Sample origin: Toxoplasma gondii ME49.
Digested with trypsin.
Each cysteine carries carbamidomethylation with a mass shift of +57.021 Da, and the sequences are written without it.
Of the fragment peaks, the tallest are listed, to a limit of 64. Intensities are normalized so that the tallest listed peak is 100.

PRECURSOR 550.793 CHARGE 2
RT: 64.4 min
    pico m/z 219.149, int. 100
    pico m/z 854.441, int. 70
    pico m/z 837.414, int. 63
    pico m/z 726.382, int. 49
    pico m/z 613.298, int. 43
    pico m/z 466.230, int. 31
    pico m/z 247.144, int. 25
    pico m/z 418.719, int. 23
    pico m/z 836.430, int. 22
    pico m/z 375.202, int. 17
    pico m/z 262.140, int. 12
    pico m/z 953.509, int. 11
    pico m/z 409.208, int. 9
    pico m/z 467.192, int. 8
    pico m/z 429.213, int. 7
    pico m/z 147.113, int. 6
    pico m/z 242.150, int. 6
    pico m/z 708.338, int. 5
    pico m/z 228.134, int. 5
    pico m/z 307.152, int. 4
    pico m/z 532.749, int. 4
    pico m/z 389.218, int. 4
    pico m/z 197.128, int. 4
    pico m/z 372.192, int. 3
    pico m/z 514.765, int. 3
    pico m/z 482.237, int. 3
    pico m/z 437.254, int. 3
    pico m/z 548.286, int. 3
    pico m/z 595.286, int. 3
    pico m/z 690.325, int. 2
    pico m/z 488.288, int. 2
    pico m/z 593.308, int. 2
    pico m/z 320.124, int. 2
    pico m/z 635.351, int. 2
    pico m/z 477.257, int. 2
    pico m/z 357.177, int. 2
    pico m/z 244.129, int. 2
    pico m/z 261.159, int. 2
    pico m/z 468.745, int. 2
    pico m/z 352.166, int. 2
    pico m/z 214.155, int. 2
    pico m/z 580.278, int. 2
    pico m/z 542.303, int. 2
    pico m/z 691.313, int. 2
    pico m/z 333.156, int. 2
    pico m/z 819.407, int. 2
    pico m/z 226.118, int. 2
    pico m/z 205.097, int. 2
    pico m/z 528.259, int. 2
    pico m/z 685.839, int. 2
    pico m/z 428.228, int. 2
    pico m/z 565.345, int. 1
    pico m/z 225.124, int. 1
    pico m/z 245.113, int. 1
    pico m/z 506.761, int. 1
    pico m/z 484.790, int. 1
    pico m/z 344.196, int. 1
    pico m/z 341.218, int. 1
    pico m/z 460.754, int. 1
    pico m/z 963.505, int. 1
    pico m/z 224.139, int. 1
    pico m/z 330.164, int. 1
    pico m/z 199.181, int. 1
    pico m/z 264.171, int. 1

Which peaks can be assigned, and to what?
147.11  y1 +K
262.14  y2 +D
409.21  y3 +F
466.23  y4 +G
613.30  y5 +F
307.15  y5++
726.38  y6 +L
854.44  y7 +Q
953.51  y8 +V
477.26  y8++
247.14  b2 +FV
375.20  b3 +Q
488.29  b4 +L
635.35  b5 +F
244.13  y2-H2O
245.11  y2-NH3
595.29  y5-H2O
836.43  y7-H2O
837.41  y7-NH3
418.72  y7-H2O++
468.75  y8-NH3++
219.15  a2
205.10  internal FG
214.16  internal QL-CO
228.13  internal VQ
242.15  internal QL
261.16  internal LF
320.12  internal GFD
341.22  internal VQL
352.17  internal FGF
389.22  internal QLF
467.19  internal FGFD

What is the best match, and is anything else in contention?
#1 FVQLFGFDK [confident]

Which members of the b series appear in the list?
b2, b3, b4 and b5.

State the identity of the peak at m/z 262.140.
What appears at m/z 262.140 is y2, namely the last 2 residues (DK), charge 1+.